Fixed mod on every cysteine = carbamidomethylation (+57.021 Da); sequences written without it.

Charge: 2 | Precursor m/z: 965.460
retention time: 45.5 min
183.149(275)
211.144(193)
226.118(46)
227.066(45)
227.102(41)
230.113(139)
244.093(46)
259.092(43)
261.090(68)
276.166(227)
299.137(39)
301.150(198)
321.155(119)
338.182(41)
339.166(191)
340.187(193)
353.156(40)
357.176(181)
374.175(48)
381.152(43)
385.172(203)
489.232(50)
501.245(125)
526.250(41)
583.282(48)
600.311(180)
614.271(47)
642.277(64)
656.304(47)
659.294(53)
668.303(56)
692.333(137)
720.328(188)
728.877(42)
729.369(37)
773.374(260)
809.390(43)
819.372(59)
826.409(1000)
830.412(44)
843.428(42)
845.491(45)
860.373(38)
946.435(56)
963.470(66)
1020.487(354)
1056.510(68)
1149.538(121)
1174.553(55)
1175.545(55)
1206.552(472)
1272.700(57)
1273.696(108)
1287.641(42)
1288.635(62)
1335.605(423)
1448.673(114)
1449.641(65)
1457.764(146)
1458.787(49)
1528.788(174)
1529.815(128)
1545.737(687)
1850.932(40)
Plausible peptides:
1) [Gln->pyro-Glu]-QSSVPLEGEGHPEVYYR, 90%
Modified residues: cyclisation to pyroglutamate on the N-terminus | Elemental formula: C86H124N22O29 | Monoisotopic mass: 1928.8905 Da | Explained intensity: 66% | Precursor neutral mass: 1928.905 Da | Stretches of unproven order: Q1-V4, Y16-R17
Peak labels:
183.15,PL-CO internal
211.14,PL internal
227.10,PE internal
244.09,GEG internal
321.16,y2-NH3
338.18,y2
340.19,PLE internal
357.18,a4
381.15,GEGH internal
385.17,b4
489.23,PEVY internal
501.25,y3
526.25,PLEGE internal
583.28,y4-NH3
600.31,y4
659.29,y11-H2O++
668.30,y11++
729.37,y5
773.37,y13++
809.39,y6-NH3
826.41,y6
946.44,y7-NH3
963.47,y7
1020.49,y8
1149.54,y9
1206.55,y10
1335.61,y11
1448.67,y12
1545.74,y13

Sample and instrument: This one is from Leishmania mexicana MHOM/GT/2001/U1103. The digesting enzyme was trypsin. These are HCD spectra acquired on Q Exactive.